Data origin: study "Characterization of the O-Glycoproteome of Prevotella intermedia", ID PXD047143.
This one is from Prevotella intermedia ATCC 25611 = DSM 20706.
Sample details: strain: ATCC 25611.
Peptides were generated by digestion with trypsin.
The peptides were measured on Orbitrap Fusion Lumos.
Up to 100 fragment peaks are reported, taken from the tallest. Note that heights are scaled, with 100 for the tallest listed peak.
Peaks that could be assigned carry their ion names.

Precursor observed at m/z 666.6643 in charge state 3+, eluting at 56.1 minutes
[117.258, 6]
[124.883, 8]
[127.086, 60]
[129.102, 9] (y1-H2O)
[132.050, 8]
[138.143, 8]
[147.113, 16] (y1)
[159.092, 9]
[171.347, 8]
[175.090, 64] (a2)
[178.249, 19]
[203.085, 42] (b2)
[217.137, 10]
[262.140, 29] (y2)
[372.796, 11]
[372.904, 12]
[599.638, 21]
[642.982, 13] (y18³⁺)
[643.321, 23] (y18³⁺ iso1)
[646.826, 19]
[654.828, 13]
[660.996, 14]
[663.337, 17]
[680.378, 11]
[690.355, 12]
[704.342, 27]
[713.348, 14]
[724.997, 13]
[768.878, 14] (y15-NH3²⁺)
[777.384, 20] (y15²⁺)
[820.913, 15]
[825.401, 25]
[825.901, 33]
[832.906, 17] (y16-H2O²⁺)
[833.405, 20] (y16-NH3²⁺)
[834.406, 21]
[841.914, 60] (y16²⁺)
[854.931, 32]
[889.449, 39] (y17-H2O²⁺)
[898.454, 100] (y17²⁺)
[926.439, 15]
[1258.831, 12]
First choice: AMLEDIAVLTGGVVISEDK with a calcium ion in place of two protons (+37.947 Da); the site is not settled
How sure: 0.40
Runners-up: n/a
Precursor neutral mass: 1996.971 Da